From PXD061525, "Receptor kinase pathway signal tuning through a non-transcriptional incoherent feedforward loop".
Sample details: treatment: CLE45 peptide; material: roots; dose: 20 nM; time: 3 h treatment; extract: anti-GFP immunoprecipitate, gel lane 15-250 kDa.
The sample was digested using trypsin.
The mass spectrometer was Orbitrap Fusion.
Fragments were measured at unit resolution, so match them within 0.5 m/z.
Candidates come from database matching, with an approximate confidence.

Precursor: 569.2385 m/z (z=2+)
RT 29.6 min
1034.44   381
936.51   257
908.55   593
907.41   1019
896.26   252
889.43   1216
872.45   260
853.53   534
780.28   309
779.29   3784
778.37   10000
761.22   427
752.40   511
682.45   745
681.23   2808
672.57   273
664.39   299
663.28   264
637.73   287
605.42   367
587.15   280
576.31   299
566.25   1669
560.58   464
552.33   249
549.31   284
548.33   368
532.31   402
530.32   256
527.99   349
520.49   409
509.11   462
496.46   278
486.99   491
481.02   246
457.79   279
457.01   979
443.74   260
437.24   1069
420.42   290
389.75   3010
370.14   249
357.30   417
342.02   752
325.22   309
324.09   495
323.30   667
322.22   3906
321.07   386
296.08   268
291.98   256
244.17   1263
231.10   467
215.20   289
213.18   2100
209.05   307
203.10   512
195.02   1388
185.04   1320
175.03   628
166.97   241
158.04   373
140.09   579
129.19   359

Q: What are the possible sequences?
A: ETEPDEDFR
Conf.: very high

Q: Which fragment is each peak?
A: y1 = 175.03, a2 = 203.10, b2-H2O = 213.18, b2 = 231.10, y2 = 322.22, y6²⁺ = 389.75, y3 = 437.24, b4 = 457.01, y4-H2O = 548.33, y4 = 566.25, y5-H2O = 663.28, y5 = 681.23, y6 = 778.37, y6 M+1 = 779.29, y7-H2O = 889.43, y7 = 907.41, y7 M+1 = 908.55